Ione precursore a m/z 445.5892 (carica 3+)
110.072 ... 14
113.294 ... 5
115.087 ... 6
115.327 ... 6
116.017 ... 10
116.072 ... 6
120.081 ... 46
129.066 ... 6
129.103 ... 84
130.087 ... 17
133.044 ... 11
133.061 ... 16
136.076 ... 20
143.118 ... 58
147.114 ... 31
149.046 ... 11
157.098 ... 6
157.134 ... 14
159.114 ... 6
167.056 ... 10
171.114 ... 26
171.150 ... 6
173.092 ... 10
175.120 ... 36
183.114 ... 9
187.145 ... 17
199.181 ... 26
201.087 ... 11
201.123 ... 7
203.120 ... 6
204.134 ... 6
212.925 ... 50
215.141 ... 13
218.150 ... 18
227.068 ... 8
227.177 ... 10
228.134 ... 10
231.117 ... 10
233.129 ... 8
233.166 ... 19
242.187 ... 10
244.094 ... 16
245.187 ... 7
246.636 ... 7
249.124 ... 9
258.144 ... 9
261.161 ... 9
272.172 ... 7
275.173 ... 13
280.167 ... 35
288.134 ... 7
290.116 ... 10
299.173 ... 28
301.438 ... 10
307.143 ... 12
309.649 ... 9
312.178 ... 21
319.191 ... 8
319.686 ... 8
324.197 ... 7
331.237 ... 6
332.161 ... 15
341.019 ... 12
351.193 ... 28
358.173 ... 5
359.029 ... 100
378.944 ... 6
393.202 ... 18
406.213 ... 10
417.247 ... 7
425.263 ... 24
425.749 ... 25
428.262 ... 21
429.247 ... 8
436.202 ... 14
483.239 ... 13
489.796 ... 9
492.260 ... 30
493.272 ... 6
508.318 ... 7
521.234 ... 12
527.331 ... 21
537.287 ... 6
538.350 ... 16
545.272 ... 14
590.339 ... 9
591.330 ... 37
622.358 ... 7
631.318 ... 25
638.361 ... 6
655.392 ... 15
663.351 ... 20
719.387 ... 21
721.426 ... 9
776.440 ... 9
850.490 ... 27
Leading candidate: DQLKPSQLLHR
Chance of being right: 90%
Other contenders: none found
Modifications: none; Matched intensity: 13%; Cleavages seen: 7 of 10; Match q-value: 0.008; Taxon: Danio rerio
Annotated peaks:
110.072,immonium H
175.120,y1
227.068,b2-17
244.094,b2
261.161,y4-17^2+
312.178,y2
425.263,y3
425.749,y7^2+
489.796,y8^2+
538.350,y4
850.490,y7
Apparently also in the isolation window: GLQVLM[+15.9949]GR, charge 2, m/z 445.25; its peaks: b2 171.114, b3 299.173, y4 492.260, y5 591.330, y6 719.387

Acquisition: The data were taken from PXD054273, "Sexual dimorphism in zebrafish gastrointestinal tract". Sample: Danio rerio. Sample details: material: gastrointestinal tract. Proteins were proteolysed with trypsin. The measurements used Q Exactive HF as the mass spectrometer and HCD for fragmentation.